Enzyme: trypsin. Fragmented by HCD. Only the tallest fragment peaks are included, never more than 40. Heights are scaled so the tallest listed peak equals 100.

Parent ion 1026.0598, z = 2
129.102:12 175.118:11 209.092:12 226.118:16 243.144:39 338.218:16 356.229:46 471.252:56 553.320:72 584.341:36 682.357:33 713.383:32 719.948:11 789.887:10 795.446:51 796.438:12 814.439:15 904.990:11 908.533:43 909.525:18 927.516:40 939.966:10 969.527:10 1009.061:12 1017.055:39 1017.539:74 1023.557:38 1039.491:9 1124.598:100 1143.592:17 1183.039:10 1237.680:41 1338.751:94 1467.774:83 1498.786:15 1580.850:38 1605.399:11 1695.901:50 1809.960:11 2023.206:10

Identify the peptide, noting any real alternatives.
NKLDLETLTDILEHQIR
Est. probability: 85%
Runners-up: n/a

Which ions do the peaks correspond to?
{"175.118": "y1", "553.320": "y4", "682.357": "y5", "795.446": "y6", "908.533": "y7", "1023.557": "y8", "1124.598": "y9", "1237.680": "y10", "1338.751": "y11", "1467.774": "y12", "1580.850": "y13", "1695.901": "y14", "904.990": "y15++", "243.144": "b2", "356.229": "b3", "471.252": "b4", "584.341": "b5", "713.383": "b6", "814.439": "b7", "927.516": "b8", "1143.592": "b10", "1498.786": "b13", "226.118": "b2-NH3", "338.218": "b3-H2O", "1017.055": "precursor-H2O++", "1017.539": "precursor-NH3++"}

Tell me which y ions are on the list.
y1, y4, y5, y6, y7, y8, y9, y10, y11, y12, y13, y14 and y15.

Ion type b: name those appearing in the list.
b2, b3, b4, b5, b6, b7, b8, b10 and b13.

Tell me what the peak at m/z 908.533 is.
That peak, m/z 908.533, is y7: the last 7 residues (ILEHQIR), charge 1+.